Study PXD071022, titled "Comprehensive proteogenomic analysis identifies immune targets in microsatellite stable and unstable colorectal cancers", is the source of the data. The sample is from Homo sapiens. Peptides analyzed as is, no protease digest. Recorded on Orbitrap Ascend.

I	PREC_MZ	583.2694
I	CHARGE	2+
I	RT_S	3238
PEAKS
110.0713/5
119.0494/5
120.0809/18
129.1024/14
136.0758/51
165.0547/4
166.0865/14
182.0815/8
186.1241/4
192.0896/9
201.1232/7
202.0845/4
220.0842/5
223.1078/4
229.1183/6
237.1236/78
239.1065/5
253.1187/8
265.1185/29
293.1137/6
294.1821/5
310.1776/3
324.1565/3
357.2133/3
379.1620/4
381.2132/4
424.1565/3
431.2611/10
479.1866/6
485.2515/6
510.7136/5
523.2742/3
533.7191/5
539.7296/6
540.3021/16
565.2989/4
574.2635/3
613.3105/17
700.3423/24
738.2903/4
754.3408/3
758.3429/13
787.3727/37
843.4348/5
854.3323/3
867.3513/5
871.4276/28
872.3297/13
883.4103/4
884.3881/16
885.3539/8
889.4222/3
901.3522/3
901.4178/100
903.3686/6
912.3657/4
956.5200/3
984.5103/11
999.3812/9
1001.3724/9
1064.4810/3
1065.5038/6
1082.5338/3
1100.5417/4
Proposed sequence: TYNSSGAYRF
ID confidence: 0.99
Chemical formula: C52H72N14O17
Mass error: +3.7 ppm
Share of listed intensity explained: 57%
Backbone bonds with an ion: 7 of 9
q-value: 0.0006
Protein: Unconventional myosin-X (MYO10, Q9HD67)
Position in protein: 1127-1136
Ion assignments:
| m/z | ion |
|---|---|
| 166.09 | y_1+ |
| 485.25 | y_3+ |
| 613.31 | y_5+ |
| 700.34 | y_6+ |
| 787.37 | y_7+ |
| 901.42 | y_8+ |
| 1064.48 | y_9+ |
| 265.12 | b_2+ |
| 379.16 | b_3+ |
| 883.41 | y_8-H2O+ |
| 884.39 | y_8-NH3+ |
| 237.12 | a_2+ |
| 574.26 | precursor-H2O++ |
| 202.08 | int(NS) |
| 120.08 | F immonium |
| 136.08 | Y immonium |